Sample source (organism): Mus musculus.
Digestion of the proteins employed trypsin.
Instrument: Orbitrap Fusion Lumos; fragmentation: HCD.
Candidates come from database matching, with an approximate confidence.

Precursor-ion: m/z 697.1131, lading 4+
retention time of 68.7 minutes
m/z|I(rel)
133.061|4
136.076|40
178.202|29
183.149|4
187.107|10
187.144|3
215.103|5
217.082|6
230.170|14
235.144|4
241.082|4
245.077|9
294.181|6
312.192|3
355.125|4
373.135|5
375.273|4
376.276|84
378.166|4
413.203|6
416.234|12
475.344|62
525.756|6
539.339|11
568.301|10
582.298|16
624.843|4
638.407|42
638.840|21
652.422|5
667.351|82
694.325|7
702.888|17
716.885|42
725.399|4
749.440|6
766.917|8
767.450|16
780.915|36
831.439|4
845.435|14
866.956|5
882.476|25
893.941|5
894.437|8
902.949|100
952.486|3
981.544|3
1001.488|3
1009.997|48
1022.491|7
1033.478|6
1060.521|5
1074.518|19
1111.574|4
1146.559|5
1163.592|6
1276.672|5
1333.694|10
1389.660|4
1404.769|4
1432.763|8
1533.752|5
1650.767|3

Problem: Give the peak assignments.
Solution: {"y1": 376.276, "y2": 475.344, "y3": 638.407, "y4": 767.450, "y5": 882.476, "y6": 981.544, "b2": 416.234, "b4": 694.325, "b7++": 525.756, "b8": 1163.592, "b8++": 582.298, "b9": 1276.672, "b9++": 638.840, "b10": 1333.694, "b10++": 667.351, "b11": 1432.763, "b11++": 716.885, "b12++": 780.915, "b13++": 845.435, "b14++": 902.949, "b15++": 952.486, "b16++": 1009.997, "b17++": 1074.518, "y4-H2O": 749.440, "b7-NH3": 1033.478, "b8-NH3": 1146.559, "b14-H2O++": 893.941, "b14-NH3++": 894.437, "b16-NH3++": 1001.488, "a11": 1404.769, "int DV-CO": 187.107, "int DV": 215.103, "int ED-CO": 217.082, "int ED": 245.077, "int QED-H2O": 355.125, "int QED": 373.135, "Y immonium": 136.076, "tag ion": 230.170}

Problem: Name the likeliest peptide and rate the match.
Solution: [TMT6plex]-ADYDREALLGVQEDVDEYVK[TMT6plex]
Reliability: firm, 99%
Runners-up: none

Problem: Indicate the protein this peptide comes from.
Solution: Reticulocalbin-2 (Rcn2, Q8BP92), residues 40 to 59.

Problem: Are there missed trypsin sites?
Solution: 1, located after R5.

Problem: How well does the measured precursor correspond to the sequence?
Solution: We calculate m/z 697.1129, so the error is +0.3 ppm.

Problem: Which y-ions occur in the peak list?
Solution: y1, y2, y3, y4, y5 and y6.